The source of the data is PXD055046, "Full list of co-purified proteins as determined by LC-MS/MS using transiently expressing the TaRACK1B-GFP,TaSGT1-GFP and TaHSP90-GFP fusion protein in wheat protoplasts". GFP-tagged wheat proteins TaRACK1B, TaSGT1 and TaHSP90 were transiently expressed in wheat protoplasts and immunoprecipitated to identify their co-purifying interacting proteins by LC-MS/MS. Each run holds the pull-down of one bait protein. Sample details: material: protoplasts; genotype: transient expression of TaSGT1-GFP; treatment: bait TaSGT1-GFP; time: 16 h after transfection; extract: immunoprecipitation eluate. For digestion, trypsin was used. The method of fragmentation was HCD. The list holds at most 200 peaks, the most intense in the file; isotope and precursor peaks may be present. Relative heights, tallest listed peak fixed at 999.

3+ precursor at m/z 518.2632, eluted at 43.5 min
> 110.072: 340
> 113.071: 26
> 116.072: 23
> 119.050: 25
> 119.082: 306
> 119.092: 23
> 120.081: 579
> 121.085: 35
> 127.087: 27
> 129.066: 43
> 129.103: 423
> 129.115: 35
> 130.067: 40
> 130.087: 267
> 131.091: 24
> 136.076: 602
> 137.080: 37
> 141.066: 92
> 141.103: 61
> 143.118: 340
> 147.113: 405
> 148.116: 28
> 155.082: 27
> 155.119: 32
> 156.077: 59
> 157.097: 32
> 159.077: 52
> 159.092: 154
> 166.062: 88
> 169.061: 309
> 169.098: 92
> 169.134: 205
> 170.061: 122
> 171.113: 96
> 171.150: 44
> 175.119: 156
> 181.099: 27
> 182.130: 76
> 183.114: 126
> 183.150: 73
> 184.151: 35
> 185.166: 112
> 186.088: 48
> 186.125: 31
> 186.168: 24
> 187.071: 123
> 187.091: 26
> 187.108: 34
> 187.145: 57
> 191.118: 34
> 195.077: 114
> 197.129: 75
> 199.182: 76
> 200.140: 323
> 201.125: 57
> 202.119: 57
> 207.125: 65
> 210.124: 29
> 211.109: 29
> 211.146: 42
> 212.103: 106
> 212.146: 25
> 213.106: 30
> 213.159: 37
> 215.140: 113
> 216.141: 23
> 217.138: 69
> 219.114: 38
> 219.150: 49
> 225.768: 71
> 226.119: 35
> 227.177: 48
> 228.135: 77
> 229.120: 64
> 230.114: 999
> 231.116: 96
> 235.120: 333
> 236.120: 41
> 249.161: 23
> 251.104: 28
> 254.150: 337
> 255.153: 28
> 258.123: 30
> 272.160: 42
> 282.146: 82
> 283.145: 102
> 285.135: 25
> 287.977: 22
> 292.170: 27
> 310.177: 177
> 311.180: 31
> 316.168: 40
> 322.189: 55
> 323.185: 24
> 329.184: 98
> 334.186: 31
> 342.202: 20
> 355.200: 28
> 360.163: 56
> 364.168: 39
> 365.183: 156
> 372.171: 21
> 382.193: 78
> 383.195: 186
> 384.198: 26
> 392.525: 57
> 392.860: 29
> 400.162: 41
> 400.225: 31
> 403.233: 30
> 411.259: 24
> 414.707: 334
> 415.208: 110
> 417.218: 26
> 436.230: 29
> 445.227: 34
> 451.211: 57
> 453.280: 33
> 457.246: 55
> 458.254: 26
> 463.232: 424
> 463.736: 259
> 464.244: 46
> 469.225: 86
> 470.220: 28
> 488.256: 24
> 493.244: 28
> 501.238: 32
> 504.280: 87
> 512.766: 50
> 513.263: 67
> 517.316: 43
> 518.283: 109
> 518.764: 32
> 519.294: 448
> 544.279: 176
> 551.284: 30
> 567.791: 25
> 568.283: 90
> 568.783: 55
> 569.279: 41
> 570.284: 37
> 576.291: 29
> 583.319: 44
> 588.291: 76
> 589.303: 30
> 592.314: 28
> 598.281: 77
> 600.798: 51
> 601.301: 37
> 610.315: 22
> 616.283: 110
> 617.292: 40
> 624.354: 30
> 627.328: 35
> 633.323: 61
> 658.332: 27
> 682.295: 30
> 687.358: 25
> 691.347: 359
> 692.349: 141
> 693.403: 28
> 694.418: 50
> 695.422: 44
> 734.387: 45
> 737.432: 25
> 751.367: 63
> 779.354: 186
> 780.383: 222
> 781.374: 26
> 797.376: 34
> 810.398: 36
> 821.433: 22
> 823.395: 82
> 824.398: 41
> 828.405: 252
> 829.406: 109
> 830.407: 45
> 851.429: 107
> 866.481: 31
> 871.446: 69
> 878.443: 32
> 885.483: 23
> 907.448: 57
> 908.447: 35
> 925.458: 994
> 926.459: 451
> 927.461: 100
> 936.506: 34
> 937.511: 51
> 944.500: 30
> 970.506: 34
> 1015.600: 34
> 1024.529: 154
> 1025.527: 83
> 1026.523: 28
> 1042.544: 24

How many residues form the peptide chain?
Its length is 13 residues.

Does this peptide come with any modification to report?
No modification to report.

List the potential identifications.
EGITQVPHFSFYK
ID confidence: confident, 99%
Alternative assignments: -

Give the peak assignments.
147.113 y_1 +K, 310.177 y_2 +Y, 457.246 y_3 +F, 544.279 y_4 +S, 691.347 y_5 +F, 828.405 y_6 +H, 414.707 y_6 2+, 925.458 y_7 +P, 463.232 y_7 2+, 1024.529 y_8 +V, 512.766 y_8 2+, 187.071 b_2 +EG, 129.103 y_1-H2O, 130.087 y_1-NH3, 810.398 y_6-H2O, 907.448 y_7-H2O, 567.791 y_9-H2O 2+, 568.283 y_9-NH3 2+, 169.061 b_2-H2O, 282.146 b_3-H2O, 383.195 b_4-H2O, 610.315 b_6-H2O, 159.077 a_2, 272.160 a_3, 143.118 int. GI-CO, 169.134 int. VP-CO, 171.113 int. GI, 187.145 int. IT-CO, 197.129 int. VP, 200.140 int. QV-CO, 202.119 int. TQ-CO, 207.125 int. PH-CO, 212.103 int. TQ-H2O, 215.140 int. IT, 228.135 int. QV, 230.114 int. TQ, 235.120 int. PH, 285.135 int. HF, 329.184 int. TQV, 334.186 int. VPH, 779.354 int. PHFSFY, 110.072 imm. H, 120.081 imm. F, 136.076 imm. Y, 121.085 imm. F isotope, 131.091 y_1-NH3 isotope, 137.080 imm. Y isotope, 148.116 y_1 isotope, 213.106 int. TQ-H2O isotope, 216.141 int. IT isotope, 231.116 int. TQ isotope, 311.180 y_2 isotope, 384.198 b_4-H2O isotope, 415.208 y_6 2+ isotope, 458.254 y_3 isotope, 463.736 y_7 2+ isotope, 568.783 y_9-NH3 2+ isotope, 692.349 y_5 isotope, 829.406 y_6 isotope, 830.407 y_6 2nd isotope, 908.447 y_7-H2O isotope, 926.459 y_7 isotope, 927.461 y_7 2nd isotope, 1025.527 y_8 isotope, 1026.523 y_8 2nd isotope

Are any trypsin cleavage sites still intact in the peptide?
The peptide contains none.